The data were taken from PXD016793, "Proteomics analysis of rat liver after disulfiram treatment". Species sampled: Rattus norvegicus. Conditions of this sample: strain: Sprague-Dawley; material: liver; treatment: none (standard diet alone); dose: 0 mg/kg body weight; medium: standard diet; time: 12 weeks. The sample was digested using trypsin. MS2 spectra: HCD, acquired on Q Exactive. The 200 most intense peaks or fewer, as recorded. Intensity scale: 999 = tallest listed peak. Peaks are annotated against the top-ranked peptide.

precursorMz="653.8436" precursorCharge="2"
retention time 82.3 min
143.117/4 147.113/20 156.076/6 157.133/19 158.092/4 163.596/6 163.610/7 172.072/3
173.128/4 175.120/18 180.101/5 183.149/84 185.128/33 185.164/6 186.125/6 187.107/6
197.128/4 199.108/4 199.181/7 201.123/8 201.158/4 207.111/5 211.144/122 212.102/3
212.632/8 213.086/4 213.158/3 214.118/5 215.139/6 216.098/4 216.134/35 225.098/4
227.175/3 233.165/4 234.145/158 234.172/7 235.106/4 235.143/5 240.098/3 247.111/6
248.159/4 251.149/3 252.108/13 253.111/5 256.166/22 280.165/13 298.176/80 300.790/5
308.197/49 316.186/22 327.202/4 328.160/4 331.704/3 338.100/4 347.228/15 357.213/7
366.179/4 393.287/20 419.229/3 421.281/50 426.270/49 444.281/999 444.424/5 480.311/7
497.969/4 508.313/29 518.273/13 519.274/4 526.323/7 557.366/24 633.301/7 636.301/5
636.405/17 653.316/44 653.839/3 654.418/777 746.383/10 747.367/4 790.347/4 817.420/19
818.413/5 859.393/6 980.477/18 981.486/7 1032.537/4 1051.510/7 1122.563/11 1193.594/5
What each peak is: y(1) +K 147.113; y(2) +S 234.145; y(4) +HF 518.273; y(5) +D 633.301; y(6) +L 746.383; y(7) +A 817.420; y(8) +Y 980.477; y(10) +AA 1122.563; y(11) +A 1193.594; b(2) +LA 185.128; b(3) +A 256.166; b(4) +A 327.202; y(2)-H2O 216.134; a(2) 157.133; precursor^2+ 653.839; y(4) isotope 519.274; y(8) isotope 981.486
First choice: LAAAYALDHFSK, 0.99
Modifications: none
Theoretical neutral mass: 1305.6717 Da
Precursor error: +0.7 ppm
Explained intensity: 13%
Protein: Peroxisomal acyl-coenzyme A oxidase 3 (Acox3, Q63448)
Residues: 360-371
Taxon: Rattus norvegicus
Order not shown by the fragments: H9-F10